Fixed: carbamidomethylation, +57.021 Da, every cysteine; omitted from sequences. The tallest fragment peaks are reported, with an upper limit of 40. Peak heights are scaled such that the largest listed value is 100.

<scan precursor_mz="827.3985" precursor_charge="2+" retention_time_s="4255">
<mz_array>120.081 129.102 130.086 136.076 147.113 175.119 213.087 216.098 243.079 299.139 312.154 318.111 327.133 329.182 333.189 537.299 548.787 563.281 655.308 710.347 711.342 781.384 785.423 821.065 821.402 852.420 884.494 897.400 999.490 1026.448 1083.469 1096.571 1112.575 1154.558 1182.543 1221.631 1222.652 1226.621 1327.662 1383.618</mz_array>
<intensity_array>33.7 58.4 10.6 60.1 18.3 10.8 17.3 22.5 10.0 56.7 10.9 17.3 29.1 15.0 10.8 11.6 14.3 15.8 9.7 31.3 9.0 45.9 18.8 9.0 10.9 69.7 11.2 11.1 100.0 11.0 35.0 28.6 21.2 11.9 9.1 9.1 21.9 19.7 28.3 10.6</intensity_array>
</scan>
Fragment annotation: 175.119: y1 | 333.189: y3 | 563.281: y5 | 710.347: y6 | 781.384: y7 | 852.420: y8 | 999.490: y9 | 1112.575: y10 | 1226.621: y11 | 1327.662: y12 | 327.133: b2 | 655.308: b5 | 299.139: a2 | 216.098: int. TN | 329.182: int. TNL | 120.081: imm(F) | 136.076: imm(Y)
Best candidate: YYTNLFAAFTESAR 99%
Modifications: none
Formula: C77H108N18O23
Cleavages seen: 10 of 13
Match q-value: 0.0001
Protein: W2 domain-containing protein (PSYICH_LOCUS12774, A0A9P0DA29)
Protein positions: 327-340
Organism: Psylliodes chrysocephalus
Observed mass: 1652.782 Da

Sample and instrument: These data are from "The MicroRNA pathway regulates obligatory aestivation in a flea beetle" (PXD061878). In terms of species, the sample is from Psylliodes chrysocephalus. The digestion used trypsin. For these measurements the instrument was Q Exactive and fragmentation was done by HCD.